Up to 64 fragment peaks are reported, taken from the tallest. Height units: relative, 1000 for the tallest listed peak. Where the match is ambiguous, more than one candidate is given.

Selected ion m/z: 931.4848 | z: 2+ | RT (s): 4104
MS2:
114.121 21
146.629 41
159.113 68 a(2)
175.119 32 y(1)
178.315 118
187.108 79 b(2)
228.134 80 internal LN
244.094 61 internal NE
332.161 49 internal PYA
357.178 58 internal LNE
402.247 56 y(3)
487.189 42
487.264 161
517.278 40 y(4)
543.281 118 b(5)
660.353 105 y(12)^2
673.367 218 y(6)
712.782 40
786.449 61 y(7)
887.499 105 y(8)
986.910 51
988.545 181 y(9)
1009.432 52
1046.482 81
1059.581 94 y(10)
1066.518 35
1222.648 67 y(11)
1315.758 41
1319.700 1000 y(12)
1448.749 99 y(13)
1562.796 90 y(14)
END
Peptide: SVLNEPYATTIGVDNLR, confident, 99%
Mods: none
Elemental formula: C81H132N22O28
Calculated monoisotopic mass: 1860.9581 Da
Precursor error: -1.7 ppm
Bond coverage: 13 of 16
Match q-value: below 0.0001
Observed mass: 1860.955 Da

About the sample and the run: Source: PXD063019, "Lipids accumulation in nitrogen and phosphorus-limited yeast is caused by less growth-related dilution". The study's record names Yarrowia lipolytica and Rhodotorula toruloides. Protein digestion was performed with trypsin. Fragmentation used: HCD.